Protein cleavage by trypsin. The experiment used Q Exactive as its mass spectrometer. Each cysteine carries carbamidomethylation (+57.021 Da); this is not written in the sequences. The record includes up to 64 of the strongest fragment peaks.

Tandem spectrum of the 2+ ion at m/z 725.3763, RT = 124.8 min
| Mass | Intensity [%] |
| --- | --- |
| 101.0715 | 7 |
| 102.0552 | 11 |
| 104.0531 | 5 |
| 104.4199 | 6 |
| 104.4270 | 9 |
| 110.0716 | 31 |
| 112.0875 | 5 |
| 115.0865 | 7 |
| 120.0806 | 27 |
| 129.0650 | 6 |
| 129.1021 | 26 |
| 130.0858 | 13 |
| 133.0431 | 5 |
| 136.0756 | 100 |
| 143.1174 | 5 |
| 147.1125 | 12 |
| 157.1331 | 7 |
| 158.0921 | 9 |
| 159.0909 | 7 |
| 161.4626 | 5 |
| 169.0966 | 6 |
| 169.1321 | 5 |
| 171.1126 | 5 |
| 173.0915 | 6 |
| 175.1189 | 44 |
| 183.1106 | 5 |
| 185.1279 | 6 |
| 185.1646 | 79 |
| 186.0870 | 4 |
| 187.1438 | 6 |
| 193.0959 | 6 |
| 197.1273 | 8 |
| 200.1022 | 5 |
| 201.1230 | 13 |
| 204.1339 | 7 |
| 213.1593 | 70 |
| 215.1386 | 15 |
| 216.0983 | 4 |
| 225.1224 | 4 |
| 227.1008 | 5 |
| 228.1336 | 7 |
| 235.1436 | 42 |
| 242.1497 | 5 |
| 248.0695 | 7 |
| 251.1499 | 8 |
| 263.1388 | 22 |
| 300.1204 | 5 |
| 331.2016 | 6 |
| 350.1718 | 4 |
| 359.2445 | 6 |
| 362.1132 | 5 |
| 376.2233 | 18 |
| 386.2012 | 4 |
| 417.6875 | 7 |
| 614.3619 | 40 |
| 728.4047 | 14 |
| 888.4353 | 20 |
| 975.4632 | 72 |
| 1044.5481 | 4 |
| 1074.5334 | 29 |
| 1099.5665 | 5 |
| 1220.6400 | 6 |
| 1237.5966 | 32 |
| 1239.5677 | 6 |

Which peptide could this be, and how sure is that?
IVYVSCNPGTLAR [0.99]

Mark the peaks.
136.0756 = imm. Y, 185.1646 = a2, 975.4632 = y9, 213.1593 = b2, 175.1189 = y1, 235.1436 = int VY-CO, 614.3619 = y6, 1237.5966 = y11, 1074.5334 = y10, 263.1388 = int VY, 888.4353 = y8, 376.2233 = b3, 215.1386 = int TL, 728.4047 = y7, 158.0921 = y1-NH3, 197.1273 = int TL-H2O, 157.1331 = int LA-CO, 248.0695 = int SC, 187.1438 = int TL-CO, 185.1279 = int LA, 133.0431 = imm. C(cam), 362.1132 = int SCN, 112.0875 = imm. R-NH3, 350.1718 = int YVS

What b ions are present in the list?
b2 and b3.

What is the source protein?
23S rRNA (uracil(1939)-C(5))-methyltransferase RlmD (rlmD, Q7WI42), residues 388 to 400.

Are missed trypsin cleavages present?
No.

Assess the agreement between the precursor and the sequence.
The theoretical value, m/z 725.3796, yields a relative error of -4.5 ppm.